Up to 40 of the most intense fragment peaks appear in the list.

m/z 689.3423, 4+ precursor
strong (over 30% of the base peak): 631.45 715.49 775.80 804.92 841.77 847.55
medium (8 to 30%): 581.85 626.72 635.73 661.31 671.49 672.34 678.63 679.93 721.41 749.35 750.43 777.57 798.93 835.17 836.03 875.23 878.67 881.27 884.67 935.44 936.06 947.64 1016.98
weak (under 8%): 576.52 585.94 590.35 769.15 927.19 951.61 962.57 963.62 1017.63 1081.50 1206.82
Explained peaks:
835.17  y(14)^2
878.67  y(15)^2 +S
935.44  y(16)^2 +N
1016.98  y(17)^2 +Y
678.63  y(17)^3
1081.50  y(18)^2 +E
775.80  y(19)^3 +Y
1206.82  y(20)^2 +S
804.92  y(20)^3
847.55  y(21)^3 +Q
777.57  y(13)^2 or b(13)^2
881.27  y(22)^3 or b(15)-H2O^2
Hits: {"ITQSYEYNSDNTHILTVEEIKEK": 0.90}
Mods: none; Formula: C120H188N30O44; Monoisotopic mass: 2753.3396 Da; Precursor mass error: +0.2 ppm; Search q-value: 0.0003; Source protein: UDP-glucose 4-epimerase (capE, A0A0H3K6B9); Organism: Staphylococcus aureus; Neutral mass: 2753.340 Da; Stretches of unproven order: I1-T2, D10-K23

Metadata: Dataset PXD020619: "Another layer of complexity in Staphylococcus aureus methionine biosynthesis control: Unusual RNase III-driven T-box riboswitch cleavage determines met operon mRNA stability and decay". Origin (species): Staphylococcus aureus subsp. aureus str. Newman. Sample conditions: strain: Newman; material: cells; medium: chemically defined medium without methionine; treatment: methionine addition after methionine deprivation; dose: 10 mM methionine. Proteins were digested with trypsin. Fragments were measured at unit resolution, so match them within 0.5 m/z.